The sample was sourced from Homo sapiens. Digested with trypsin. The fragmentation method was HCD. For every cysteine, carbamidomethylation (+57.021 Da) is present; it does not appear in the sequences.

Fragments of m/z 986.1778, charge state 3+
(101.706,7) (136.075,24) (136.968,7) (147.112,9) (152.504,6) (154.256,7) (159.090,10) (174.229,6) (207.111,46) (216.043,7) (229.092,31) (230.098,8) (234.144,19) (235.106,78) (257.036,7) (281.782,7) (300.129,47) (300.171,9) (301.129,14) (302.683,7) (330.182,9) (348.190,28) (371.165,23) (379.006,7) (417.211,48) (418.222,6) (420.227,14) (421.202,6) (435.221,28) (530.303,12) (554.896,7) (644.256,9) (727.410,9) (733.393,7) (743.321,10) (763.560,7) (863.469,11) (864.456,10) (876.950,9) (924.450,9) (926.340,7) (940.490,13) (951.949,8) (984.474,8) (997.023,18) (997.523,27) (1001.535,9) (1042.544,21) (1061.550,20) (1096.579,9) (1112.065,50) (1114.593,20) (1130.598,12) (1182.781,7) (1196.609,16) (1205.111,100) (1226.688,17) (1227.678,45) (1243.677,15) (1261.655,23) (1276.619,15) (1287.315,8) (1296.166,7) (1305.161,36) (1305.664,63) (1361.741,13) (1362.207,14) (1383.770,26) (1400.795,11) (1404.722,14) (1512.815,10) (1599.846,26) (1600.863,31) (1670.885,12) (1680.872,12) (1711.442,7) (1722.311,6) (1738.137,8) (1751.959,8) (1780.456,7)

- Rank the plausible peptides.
  AYLSIWTELQAYIKEFHTTGLAWSK (99%)

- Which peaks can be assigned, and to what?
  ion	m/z
y1+	147.11
y2+	234.14
y3+	420.23
y8+	863.47
y11+	1276.62
y12+	1404.72
y16++	940.49
y17++	997.02
y18++	1061.55
y19++	1112.07
y20++	1205.11
y21++	1261.66
y22++	1305.16
b2+	235.11
b3+	348.19
b4+	435.22
b14+	1680.87
b23++	1362.21
y20-NH3++	1196.61
y22-H2O++	1296.17
b3-H2O+	330.18
b4-H2O+	417.21
b5-H2O+	530.30
a2+	207.11
int. IW	300.17
imm(Y)	136.08
imm(W)	159.09
y17++ M+1	997.52
y22++ M+1	1305.66